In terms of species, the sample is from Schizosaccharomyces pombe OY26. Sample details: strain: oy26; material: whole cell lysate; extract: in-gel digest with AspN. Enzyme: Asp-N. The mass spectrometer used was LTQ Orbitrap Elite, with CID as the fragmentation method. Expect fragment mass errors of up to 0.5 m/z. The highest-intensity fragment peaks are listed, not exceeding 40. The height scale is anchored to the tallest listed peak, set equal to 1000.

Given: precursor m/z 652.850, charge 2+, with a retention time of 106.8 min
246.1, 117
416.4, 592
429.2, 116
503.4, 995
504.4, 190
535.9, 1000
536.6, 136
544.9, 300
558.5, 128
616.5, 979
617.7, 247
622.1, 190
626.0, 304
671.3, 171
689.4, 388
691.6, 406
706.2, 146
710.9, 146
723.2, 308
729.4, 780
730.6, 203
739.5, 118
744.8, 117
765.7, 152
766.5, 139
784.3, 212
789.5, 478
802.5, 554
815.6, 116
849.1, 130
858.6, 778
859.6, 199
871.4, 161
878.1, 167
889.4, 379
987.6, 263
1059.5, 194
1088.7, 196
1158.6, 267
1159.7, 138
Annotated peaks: {"246.1": "y(2) +VK", "416.4": "y(4) +GL", "503.4": "y(5) +S", "616.5": "y(6) +L", "729.4": "y(7) +L", "858.6": "y(8) +E", "987.6": "y(9) +E", "1088.7": "y(10) +T", "544.9": "y(10)²⁺", "689.4": "b(6)", "802.5": "b(7) +L", "889.4": "b(8) +S", "1059.5": "b(10) +GL", "1158.6": "b(11) +V", "429.2": "b(4)-H2O", "671.3": "b(6)-H2O", "784.3": "b(7)-H2O", "871.4": "b(8)-H2O", "504.4": "y(5) iso1", "859.6": "y(8) iso1", "1159.7": "b(11) iso1"}
Peptide candidates:
1) DTTEELLSGLVK | 0.99
Modified residues: none | Molecular formula: C56H97N13O22 | Bonds covered: 9 of 11 | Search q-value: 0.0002 | From protein: Lysine--tRNA ligase, cytoplasmic (krs1, Q9UUE6) | Location: 356-367 | Organism: Schizosaccharomyces pombe | Observed mass: 1303.685 Da | Order taken from the database: D1-T2, G9-L10